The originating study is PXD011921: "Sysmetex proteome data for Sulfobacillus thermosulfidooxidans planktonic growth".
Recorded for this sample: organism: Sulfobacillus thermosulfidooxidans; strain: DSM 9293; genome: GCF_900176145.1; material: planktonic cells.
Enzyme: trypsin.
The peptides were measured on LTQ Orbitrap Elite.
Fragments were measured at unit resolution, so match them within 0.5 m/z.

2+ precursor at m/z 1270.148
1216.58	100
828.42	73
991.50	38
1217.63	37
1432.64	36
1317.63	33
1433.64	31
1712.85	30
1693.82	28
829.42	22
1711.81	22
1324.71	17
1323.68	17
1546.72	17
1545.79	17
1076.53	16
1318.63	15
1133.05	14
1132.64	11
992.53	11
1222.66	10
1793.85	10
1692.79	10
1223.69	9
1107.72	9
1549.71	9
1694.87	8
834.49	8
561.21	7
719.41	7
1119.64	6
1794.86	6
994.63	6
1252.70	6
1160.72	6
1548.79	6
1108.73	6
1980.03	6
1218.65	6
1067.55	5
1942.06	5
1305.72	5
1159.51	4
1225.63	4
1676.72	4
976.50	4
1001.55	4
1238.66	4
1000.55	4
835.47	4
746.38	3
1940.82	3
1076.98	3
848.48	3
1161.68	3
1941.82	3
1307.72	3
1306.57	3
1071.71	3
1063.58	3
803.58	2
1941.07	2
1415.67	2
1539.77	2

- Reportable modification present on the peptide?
  None to report.

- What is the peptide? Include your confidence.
  FQLPLFTFIDTPGAYPGIGAEER [firm]

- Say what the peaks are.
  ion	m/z
y5	561.21
b6	746.38
y8	828.42
b8-H2O	976.50
y9	991.50
y9 M+1	992.53
b8	994.63
y20++	1076.53
b9	1107.72
b9 M+1	1108.73
y11	1119.64
y21++	1133.05
y12	1216.58
y12 M+1	1217.63
b10	1222.66
b10 M+1	1223.69
b11-H2O	1305.72
y13	1317.63
y13 M+1	1318.63
b11	1323.68
b11 M+1	1324.71
y14-NH3	1415.67
y14	1432.64
y14 M+1	1433.64
y15	1545.79
y15 M+1	1546.72
b14	1548.79
y16	1692.79
b15-H2O	1693.82
b15	1711.81
y17	1793.85
y17 M+1	1794.86
y18	1940.82

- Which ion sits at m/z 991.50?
  Identity of m/z 991.50: y9 - the last 9 residues (YPGIGAEER), charge 1+.

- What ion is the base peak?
  m/z 1216.58 is labelled y12, which refers to the last 12 residues (PGAYPGIGAEER), charge 1+.

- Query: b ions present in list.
  b6, b8, b9, b10, b11, b14 and b15.